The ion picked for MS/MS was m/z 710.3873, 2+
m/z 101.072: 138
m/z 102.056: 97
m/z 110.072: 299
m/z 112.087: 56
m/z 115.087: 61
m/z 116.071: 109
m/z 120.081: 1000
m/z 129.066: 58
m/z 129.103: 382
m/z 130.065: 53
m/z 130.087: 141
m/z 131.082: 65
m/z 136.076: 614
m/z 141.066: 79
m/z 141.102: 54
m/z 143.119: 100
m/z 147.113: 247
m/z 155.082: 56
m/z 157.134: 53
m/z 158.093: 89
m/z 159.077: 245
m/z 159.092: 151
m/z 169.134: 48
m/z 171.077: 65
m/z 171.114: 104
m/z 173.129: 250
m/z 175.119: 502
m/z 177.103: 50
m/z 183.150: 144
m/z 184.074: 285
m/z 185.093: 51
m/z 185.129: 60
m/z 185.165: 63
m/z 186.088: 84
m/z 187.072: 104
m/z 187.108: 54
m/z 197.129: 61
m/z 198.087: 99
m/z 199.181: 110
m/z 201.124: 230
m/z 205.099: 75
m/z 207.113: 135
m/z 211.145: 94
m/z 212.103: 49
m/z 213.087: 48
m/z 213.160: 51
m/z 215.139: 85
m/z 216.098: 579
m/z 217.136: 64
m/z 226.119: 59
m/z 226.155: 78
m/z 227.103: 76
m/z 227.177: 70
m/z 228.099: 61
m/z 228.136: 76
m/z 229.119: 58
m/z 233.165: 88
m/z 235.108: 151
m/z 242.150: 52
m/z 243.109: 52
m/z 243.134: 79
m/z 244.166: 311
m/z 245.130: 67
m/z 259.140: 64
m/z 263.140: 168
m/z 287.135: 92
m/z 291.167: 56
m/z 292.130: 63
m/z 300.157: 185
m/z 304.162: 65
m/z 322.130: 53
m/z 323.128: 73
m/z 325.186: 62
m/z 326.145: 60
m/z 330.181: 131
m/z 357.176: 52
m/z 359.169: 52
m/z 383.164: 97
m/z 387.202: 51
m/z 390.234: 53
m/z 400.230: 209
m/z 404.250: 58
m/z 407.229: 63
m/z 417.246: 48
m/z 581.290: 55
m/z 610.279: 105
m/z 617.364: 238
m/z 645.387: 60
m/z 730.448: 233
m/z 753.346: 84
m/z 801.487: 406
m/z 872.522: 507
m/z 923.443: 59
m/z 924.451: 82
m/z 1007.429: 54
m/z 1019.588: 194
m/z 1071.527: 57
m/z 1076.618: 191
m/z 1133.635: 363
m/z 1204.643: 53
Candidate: TGGAGGFAALSLLER
Reliability: confident, 99%
PTMs: none
Calculated mass: 1418.7518 Da
Precursor mass error: +5.8 ppm
Matched intensity: 41%
Bond coverage: 12 of 14
Protein match: Calponin-homology (CH) domain-containing protein (NCU00277, Q7RZT7)
Position in protein: 616-630
Taxon: Neurospora crassa
Order not fixed by the main ion series: T1-G2, S11-L12
Assignments: 175.12 -> y1 | 304.16 -> y2 | 417.25 -> y3 | 617.36 -> y5 | 730.45 -> y6 | 801.49 -> y7 | 872.52 -> y8 | 1019.59 -> y9 | 1076.62 -> y10 | 1133.64 -> y11 | 159.08 -> b2 | 216.10 -> b3 | 287.14 -> b4 | 158.09 -> y1-NH3 | 141.07 -> b2-H2O | 198.09 -> b3-H2O | 326.15 -> b5-H2O | 383.16 -> b6-H2O | 131.08 -> a2 | 259.14 -> a4 | 186.09 -> GGA internal | 243.11 -> GGAG internal | 102.06 -> Imm-E | 112.09 -> Imm-R-NH3 | 120.08 -> Imm-F

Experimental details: In terms of species, the sample is from Neurospora crassa. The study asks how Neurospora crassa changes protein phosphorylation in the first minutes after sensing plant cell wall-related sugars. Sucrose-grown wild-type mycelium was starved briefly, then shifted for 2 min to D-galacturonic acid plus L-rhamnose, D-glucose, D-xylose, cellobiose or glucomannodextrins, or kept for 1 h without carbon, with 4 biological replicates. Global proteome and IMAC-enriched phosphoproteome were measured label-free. Sample details: strain: FGSC 2489; genotype: wild type; medium: Vogel's salts, pre-grown on 2% sucrose; treatment: cellobiose; dose: 0.5%; time: 2 minute. The proteins were cleaved with trypsin. Instrument for these spectra: Q Exactive.